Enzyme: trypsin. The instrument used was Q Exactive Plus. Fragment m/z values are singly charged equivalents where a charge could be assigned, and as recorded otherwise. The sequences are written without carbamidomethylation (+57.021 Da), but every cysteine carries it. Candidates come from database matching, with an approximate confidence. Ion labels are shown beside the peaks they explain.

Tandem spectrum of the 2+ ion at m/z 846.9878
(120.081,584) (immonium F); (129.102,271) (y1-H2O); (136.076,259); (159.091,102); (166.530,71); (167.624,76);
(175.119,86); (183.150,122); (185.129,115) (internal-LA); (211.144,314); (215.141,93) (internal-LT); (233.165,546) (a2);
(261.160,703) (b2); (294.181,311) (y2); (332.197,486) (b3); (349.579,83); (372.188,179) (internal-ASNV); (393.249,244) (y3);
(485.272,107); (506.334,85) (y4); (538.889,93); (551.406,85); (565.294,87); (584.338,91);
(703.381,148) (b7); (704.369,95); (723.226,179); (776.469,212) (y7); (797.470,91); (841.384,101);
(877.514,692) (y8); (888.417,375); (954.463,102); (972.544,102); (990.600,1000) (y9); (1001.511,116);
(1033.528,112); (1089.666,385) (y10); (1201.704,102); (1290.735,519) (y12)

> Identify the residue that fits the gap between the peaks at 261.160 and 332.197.
Delta = 71.037; match: alanine (A) (residue mass 71.037).

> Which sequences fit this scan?
FLAASNVLTGNVIVFK
How sure: confident
Also possible: none in contention

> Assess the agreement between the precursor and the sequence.
Since the calculated m/z is 846.9878, the error works out to 0.0 ppm.

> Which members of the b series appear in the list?
b2, b3 and b7.